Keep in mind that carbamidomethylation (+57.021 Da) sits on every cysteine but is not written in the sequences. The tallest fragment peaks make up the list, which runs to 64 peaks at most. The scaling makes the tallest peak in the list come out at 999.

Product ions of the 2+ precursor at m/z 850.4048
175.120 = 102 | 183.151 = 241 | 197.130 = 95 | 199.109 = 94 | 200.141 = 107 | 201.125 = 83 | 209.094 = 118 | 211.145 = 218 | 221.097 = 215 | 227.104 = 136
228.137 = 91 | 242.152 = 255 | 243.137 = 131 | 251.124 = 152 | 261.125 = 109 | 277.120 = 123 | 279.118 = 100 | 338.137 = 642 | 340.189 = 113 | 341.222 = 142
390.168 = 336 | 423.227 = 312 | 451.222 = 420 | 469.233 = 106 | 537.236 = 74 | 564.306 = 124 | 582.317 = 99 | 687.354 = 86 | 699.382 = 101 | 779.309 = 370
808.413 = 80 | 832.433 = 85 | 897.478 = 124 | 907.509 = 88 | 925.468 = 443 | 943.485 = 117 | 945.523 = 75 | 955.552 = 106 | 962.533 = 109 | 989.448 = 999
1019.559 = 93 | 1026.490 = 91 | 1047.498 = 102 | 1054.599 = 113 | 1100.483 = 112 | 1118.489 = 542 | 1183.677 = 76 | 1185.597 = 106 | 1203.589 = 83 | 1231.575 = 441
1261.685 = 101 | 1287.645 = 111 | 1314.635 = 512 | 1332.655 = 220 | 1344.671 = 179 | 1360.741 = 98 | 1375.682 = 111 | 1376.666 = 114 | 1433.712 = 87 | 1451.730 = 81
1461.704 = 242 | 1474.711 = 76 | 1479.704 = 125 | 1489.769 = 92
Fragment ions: 221.10 -> y2, 779.31 -> y6, 989.45 -> y8, 1118.49 -> y9, 1231.58 -> y10, 1344.67 -> y11, 227.10 -> b2, 469.23 -> b4, 582.32 -> b5, 808.41 -> b7, 1479.70 -> b12, 1100.48 -> y9-H2O, 209.09 -> b2-H2O, 338.14 -> b3-H2O, 451.22 -> b4-H2O, 564.31 -> b5-H2O, 1314.64 -> b11-H2O, 1461.70 -> b12-H2O, 199.11 -> a2, 183.15 -> internal PI-CO, 211.15 -> internal PI, 243.14 -> internal EL, 251.12 -> internal FM-CO, 261.13 -> internal PY, 279.12 -> internal FM, 340.19 -> internal PEL
Candidate peptides: {"EPELLEPIPYEFMA plus a sodium ion in place of a proton (+21.982 Da), site not determined": "90%"}
Protein match: Large ribosomal subunit protein eL21 (RPL21, P46778)
Protein positions: 147-160
Taxon: Homo sapiens
Neutral mass: 1698.795 Da

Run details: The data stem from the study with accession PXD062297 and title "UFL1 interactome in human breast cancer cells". The sample analysed here came from Homo sapiens. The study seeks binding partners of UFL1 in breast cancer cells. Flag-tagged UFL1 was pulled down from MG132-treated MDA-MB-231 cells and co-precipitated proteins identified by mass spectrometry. Conditions of this sample: strain: MDA-MB-231; material: cells; genotype: stable expression of Flag-UFL1; treatment: MG132; anti-Flag pull-down of Flag-UFL1; time: 6 h MG132; extract: anti-Flag immunoprecipitate, in-gel tryptic digest. The enzyme used for digestion was trypsin. Precursors were fragmented using HCD; instrument: Q Exactive.